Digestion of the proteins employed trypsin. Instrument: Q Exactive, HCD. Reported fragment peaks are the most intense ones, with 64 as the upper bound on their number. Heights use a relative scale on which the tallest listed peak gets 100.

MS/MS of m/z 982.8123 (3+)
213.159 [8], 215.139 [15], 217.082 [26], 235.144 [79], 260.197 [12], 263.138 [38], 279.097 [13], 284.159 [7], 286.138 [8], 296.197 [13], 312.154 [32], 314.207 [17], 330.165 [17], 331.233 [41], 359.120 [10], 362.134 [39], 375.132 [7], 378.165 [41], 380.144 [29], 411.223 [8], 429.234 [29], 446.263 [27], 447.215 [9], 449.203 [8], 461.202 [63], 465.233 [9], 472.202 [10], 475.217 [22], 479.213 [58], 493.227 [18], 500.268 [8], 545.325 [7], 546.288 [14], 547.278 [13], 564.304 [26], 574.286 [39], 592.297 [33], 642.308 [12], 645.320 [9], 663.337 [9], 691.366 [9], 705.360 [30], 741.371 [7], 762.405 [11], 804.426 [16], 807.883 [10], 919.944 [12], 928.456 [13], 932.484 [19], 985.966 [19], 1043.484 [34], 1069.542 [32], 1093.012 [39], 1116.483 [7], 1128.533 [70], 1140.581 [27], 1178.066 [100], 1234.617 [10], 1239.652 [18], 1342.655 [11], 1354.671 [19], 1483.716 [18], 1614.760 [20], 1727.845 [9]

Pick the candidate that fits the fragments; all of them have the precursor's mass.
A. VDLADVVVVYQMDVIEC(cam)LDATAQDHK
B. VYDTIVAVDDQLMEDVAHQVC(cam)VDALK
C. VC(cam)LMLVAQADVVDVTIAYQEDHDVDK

Answer B: VYDTIVAVDDQLMEDVAHQVC(cam)VDALK.

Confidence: near certain
Explained peaks:
213.159 int. IV
215.139 int. TI
217.082 int. DT
235.144 a2
260.197 y2
263.138 b2
279.097 int. YD
286.138 int. AVD
312.154 int. DTI-H2O
314.207 y3-NH3
330.165 int. DTI
331.233 y3
359.120 int. DDQ
362.134 int. YDT-H2O
375.132 int. C(cam)VD
378.165 b3
380.144 int. YDT
429.234 y4-NH3
446.263 y4
461.202 b4-H2O
472.202 int. DDQL
479.213 b4
493.227 int. YDTI
545.325 y5
564.304 a5
574.286 b5-H2O
592.297 b5
691.366 b6
705.360 y6
762.405 b7
804.426 y7
807.883 y14(2+)
919.944 y16-NH3(2+)
928.456 y16(2+)
932.484 y8
985.966 y17(2+)
1043.484 y18(2+)
1069.542 y9
1093.012 y19(2+)
1128.533 y20(2+)
1140.581 y10
1178.066 y21(2+)
1234.617 y22(2+)
1239.652 y11
1342.655 y24(2+)
1354.671 y12
1483.716 y13
1614.760 y14
1727.845 y15